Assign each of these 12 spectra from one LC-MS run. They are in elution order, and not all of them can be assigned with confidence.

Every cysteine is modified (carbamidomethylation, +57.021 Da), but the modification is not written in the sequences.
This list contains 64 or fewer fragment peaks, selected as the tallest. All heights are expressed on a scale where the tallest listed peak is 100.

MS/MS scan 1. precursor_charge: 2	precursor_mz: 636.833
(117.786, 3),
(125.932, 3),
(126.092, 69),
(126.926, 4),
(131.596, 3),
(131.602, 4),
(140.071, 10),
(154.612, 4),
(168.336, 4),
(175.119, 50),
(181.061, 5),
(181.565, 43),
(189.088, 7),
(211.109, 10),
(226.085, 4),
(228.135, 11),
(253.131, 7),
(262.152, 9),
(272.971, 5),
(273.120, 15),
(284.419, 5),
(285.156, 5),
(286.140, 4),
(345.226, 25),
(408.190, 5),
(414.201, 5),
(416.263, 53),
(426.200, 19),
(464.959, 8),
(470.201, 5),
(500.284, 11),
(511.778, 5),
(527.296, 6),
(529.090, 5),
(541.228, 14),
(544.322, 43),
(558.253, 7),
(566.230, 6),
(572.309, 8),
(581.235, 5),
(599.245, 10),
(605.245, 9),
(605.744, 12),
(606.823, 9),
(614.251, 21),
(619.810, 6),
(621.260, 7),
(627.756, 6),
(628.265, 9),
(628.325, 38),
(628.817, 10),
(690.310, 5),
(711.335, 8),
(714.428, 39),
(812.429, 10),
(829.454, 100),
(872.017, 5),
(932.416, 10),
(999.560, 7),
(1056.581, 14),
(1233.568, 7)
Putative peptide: unidentified

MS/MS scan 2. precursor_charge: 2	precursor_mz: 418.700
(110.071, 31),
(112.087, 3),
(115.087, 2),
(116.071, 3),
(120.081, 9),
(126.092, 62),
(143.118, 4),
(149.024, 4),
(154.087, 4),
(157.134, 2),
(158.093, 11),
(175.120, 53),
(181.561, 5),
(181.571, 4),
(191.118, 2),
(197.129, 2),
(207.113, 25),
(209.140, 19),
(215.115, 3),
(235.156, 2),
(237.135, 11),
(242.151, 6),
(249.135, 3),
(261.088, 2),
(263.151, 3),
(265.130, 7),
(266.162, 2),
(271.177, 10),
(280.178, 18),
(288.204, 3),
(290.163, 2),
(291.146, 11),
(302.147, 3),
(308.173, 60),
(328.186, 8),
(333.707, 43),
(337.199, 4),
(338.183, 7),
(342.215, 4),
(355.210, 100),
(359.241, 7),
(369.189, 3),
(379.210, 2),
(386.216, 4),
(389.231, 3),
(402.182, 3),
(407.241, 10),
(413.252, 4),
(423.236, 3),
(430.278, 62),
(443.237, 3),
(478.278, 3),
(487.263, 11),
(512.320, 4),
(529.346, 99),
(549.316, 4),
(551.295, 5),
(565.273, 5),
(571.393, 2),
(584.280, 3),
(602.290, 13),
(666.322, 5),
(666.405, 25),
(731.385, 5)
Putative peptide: SFDTPNR, probability 75%; alternatively none of these, probability 25%
Fragment ions: 112.087 [immonium R-NH3], 120.081 [immonium F], 158.093 [y_1-NH3], 175.120 [y_1], 207.113 [a_2], 369.189 [y_3-NH3], 386.216 [y_3], 487.263 [y_4], 584.280 [y_5-H2O], 602.290 [y_5]

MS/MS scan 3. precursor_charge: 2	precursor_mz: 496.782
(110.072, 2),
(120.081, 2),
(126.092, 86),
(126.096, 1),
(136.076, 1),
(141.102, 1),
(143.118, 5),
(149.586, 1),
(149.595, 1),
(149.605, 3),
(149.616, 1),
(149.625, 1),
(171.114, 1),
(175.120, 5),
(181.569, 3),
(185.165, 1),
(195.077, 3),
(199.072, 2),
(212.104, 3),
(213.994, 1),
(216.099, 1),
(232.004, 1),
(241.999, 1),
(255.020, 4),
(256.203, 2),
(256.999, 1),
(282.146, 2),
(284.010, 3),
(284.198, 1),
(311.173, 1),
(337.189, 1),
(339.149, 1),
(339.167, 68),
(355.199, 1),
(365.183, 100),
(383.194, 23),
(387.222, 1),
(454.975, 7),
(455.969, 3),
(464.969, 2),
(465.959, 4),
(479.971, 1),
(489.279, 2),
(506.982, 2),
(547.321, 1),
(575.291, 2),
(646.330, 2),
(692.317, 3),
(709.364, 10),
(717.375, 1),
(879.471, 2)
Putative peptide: no peptide assigned

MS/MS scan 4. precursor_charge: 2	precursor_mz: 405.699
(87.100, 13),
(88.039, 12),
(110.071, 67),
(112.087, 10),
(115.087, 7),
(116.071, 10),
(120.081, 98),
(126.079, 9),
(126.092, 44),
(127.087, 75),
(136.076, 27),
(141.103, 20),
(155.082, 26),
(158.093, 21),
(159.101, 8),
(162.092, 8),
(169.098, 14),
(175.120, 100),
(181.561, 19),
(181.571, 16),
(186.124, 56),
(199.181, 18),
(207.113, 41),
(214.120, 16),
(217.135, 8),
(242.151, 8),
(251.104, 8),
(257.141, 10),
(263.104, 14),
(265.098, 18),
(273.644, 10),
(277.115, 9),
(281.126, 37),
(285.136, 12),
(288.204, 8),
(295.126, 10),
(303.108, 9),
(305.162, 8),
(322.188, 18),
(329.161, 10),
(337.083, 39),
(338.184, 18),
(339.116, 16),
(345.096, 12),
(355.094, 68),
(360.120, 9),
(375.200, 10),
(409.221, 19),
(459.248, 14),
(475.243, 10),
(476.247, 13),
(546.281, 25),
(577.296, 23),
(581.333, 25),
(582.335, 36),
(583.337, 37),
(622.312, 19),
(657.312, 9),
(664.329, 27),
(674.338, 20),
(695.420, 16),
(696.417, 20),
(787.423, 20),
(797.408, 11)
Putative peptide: unidentified

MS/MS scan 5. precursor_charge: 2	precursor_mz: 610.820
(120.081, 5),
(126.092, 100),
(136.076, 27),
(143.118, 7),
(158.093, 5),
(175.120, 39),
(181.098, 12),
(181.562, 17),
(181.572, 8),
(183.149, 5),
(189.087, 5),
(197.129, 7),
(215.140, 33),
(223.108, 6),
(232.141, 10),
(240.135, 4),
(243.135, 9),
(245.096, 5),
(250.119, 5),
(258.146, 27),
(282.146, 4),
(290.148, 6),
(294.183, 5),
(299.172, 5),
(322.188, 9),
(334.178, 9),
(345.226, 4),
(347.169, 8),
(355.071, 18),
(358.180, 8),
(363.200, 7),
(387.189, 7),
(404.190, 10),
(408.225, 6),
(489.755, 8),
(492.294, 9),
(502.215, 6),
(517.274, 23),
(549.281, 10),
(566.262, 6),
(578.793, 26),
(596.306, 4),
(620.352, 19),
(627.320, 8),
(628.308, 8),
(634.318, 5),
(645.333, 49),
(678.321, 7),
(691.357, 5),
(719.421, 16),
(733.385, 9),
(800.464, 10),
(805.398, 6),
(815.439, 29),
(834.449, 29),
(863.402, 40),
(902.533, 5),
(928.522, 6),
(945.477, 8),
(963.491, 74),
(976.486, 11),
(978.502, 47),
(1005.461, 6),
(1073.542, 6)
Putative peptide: EIYK(ac)QLNDR, probability 98%
Fragment ions: 126.092 [immonium K(ac)-NH3], 136.076 [immonium Y], 143.118 [immonium K(ac)], 158.093 [y_1-NH3], 175.120 [y_1], 215.140 [a_2], 243.135 [b_2], 290.148 [y_2], 404.190 [y_3], 408.225 [y_6 2+], 489.755 [y_7 2+], 517.274 [y_4], 627.320 [y_5-H2O], 628.308 [y_5-NH3], 645.333 [y_5], 815.439 [y_6], 978.502 [y_7]

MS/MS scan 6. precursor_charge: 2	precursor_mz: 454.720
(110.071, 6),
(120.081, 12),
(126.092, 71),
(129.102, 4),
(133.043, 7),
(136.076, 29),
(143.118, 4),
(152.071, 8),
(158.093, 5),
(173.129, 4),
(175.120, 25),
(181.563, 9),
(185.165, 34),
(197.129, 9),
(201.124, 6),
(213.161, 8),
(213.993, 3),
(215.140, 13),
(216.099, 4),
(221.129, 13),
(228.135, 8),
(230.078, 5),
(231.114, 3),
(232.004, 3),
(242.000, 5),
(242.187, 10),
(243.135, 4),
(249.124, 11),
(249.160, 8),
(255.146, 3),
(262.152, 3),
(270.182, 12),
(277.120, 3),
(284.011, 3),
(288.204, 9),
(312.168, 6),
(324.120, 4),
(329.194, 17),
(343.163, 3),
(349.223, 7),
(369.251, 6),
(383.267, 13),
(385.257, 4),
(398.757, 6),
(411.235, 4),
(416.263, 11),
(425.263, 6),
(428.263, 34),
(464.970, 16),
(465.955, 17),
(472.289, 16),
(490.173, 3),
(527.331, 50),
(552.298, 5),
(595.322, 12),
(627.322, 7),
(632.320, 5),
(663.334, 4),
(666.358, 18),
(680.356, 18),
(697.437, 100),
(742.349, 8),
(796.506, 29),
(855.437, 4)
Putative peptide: EFCPLSR, probability 55%; alternatively none of these, probability 45%
Fragment ions: 120.081 [immonium F], 133.043 [immonium C(cam)], 158.093 [y_1-NH3], 175.120 [y_1], 228.135 [y_4-NH3 2+], 249.124 [a_2], 262.152 [y_2], 277.120 [b_2], 472.289 [y_4], 632.320 [y_5]
Looks chimeric with: YLNDLDSDHIR (3+), giving 288.204 [y_2], 425.263 [y_3], 627.322 [y_5], 742.349 [y_6], 855.437 [y_7]

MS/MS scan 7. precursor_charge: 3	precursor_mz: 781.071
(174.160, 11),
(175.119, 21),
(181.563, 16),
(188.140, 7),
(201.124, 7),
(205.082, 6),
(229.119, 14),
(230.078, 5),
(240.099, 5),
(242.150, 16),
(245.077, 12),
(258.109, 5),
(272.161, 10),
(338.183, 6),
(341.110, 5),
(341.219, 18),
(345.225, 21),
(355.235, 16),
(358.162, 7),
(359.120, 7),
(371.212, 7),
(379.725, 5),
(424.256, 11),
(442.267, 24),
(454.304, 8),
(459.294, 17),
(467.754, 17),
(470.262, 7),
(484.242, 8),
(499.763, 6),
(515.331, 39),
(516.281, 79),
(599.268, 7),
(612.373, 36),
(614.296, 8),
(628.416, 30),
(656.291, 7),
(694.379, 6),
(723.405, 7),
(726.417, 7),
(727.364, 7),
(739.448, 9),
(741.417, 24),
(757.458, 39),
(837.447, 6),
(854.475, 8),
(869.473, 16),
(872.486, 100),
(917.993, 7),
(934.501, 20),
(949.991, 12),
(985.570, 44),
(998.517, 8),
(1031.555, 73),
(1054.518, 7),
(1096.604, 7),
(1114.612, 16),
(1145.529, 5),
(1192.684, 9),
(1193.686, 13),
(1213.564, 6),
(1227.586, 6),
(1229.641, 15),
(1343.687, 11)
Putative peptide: unknown

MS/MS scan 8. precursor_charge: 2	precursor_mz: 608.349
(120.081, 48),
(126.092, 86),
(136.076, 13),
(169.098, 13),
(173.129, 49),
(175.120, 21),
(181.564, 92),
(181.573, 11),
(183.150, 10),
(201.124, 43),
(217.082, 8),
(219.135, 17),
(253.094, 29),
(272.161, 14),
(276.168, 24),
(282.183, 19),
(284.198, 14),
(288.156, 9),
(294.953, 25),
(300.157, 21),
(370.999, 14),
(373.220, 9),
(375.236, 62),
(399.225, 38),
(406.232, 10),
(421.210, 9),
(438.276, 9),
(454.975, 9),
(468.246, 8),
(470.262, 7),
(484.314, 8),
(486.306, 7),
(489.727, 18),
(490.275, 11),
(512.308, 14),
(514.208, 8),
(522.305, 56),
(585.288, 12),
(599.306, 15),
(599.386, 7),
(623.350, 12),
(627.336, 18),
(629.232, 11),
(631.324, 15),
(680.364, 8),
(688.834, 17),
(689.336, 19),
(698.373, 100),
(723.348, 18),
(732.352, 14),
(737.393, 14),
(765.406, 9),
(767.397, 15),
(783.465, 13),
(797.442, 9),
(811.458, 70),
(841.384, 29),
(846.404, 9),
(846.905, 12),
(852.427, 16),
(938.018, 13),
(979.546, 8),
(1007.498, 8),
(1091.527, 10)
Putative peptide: K(ac)EVIDALVSLS, probability 90%
Fragment ions: 126.092 [immonium K(ac)-NH3], 201.124 [y_2-H2O], 219.135 [y_2], 272.161 [a_2], 284.198 [internal-ALV], 288.156 [y_3-H2O], 300.157 [b_2], 399.225 [b_3], 406.232 [b_7 2+], 484.314 [a_4], 490.275 [b_9-H2O 2+], 512.308 [b_4], 627.336 [b_5], 680.364 [b_6-H2O], 698.373 [b_6], 783.465 [a_7], 811.458 [b_7], 979.546 [b_9-H2O]

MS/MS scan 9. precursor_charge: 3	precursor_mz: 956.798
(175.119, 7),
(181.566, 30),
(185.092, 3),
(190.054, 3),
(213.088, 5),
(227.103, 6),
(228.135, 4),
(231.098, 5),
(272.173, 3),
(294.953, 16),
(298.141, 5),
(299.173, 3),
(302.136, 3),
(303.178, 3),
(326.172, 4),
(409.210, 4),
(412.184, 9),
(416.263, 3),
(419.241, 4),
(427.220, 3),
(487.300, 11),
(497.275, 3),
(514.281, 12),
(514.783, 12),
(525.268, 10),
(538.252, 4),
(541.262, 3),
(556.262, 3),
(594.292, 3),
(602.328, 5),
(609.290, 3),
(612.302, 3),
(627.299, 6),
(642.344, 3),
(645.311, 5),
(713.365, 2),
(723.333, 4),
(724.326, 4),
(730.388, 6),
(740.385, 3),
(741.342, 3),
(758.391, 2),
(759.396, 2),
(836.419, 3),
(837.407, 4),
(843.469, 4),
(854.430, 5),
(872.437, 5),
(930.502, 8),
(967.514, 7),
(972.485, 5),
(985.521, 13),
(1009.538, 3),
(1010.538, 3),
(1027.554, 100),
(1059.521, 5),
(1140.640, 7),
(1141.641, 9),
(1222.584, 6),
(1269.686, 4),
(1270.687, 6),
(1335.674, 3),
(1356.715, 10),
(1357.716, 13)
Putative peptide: (ac)-M(ox)DSTGASQIVSALDVIYSPK(ac)SNNSQR, probability 85%; alternatively none of these, probability 15%
Fragment ions: 175.119 [y_1], 190.054 [b_1], 303.178 [y_2], 972.485 [y_8], 1059.521 [y_9], 1222.584 [y_10], 1335.674 [y_11]

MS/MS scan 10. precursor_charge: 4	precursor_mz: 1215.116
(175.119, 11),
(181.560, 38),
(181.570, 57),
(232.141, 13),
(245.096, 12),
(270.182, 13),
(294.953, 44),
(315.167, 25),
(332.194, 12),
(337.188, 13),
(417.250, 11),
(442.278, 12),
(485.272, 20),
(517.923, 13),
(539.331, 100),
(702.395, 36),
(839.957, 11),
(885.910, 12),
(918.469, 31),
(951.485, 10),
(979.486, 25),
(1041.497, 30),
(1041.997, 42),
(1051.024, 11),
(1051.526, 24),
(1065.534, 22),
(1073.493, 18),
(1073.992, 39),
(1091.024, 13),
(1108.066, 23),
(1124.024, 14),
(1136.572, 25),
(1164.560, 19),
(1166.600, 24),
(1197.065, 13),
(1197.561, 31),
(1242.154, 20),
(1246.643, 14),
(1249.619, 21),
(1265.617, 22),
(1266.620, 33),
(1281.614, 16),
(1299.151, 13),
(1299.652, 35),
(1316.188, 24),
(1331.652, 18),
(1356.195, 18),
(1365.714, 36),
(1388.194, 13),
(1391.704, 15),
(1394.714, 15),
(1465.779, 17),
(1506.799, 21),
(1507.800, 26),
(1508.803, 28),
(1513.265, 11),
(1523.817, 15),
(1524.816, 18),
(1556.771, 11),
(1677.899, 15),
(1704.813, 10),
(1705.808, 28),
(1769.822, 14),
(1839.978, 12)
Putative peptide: none found

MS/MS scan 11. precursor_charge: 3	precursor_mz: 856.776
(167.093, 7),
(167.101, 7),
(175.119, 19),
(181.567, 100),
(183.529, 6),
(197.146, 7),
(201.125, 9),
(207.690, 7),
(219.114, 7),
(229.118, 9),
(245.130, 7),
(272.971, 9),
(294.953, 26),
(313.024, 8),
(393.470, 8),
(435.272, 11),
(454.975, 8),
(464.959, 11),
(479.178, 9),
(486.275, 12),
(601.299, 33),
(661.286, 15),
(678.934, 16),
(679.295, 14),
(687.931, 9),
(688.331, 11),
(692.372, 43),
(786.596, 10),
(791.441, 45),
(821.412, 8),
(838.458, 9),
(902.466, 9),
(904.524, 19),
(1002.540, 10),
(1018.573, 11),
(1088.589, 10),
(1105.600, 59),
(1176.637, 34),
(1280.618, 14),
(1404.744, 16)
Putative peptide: FSDELSPFAK(ac)DLASNLVEQFLR, probability 99%
Fragment ions: 175.119 [y_1], 201.125 [internal-LS], 219.114 [internal-FA], 229.118 [internal-DL], 245.130 [internal-PF], 435.272 [y_3], 479.178 [b_4], 486.275 [internal-PFAK(ac)], 601.299 [internal-PFAK(ac)D], 661.286 [b_6-H2O], 679.295 [b_6], 688.331 [b_12-NH3 2+], 692.372 [y_5], 791.441 [y_6], 904.524 [y_7], 1018.573 [y_8], 1105.600 [y_9], 1176.637 [y_10], 1404.744 [y_12]

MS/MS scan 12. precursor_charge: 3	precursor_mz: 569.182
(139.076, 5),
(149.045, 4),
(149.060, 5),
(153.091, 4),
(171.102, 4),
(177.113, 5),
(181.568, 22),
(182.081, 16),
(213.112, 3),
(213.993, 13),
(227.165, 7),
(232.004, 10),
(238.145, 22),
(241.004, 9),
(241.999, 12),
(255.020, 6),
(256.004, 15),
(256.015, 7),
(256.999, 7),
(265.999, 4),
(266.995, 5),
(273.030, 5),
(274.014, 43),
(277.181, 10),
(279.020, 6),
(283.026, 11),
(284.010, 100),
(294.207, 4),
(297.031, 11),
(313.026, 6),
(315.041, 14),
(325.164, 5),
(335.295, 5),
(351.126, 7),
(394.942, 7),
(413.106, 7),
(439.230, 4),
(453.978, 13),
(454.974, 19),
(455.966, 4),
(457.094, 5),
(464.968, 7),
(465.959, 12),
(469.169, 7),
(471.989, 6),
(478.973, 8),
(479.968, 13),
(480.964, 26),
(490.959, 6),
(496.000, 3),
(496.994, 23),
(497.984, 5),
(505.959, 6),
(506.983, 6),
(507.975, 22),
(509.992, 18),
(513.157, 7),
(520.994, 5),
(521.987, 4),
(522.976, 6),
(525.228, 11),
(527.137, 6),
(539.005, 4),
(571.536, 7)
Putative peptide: unknown

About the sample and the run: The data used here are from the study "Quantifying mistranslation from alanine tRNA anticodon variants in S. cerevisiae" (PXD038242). The sample was taken from Saccharomyces cerevisiae. Sample conditions: material: cells; medium: medium lacking leucine and uracil. The peptides come from proteins digested with trypsin. Mass spectrometer Orbitrap Eclipse, fragmentation HCD.